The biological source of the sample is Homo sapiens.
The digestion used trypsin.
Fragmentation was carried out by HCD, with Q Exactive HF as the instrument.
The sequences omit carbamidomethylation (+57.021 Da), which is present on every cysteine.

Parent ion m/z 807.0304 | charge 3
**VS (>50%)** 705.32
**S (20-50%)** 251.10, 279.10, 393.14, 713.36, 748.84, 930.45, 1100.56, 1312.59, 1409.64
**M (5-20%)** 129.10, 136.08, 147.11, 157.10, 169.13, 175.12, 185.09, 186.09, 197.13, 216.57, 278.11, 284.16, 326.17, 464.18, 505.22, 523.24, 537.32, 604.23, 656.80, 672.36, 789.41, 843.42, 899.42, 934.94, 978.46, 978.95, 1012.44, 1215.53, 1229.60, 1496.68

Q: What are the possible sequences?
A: {"DYNASASTISPPSSMEEDKFSR": "almost certain, 99%"}

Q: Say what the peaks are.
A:
  136.08 immonium Y
  157.10 int(SP-CO)
  175.12 y1+
  185.09 int(SP)
  186.09 int(NA)
  251.10 a2+
  278.11 int(YN)
  279.10 b2+
  393.14 b3+
  464.18 b4+
  537.32 y4+
  604.23 b6-H2O+
  656.80 y11++
  705.32 y12++
  748.84 y13++
  899.42 y16++
  934.94 y17++
  978.46 y18++
  1215.53 y10+
  1312.59 y11+
  1409.64 y12+
  1496.68 y13+
Another precursor seems to contribute: TSPVEGLSGNPADLEK (2+, m/z 807.41): y1+ 147.11, y6+ 672.36, y8+ 843.42, y9+ 930.45, y11+ 1100.56, y12+ 1229.60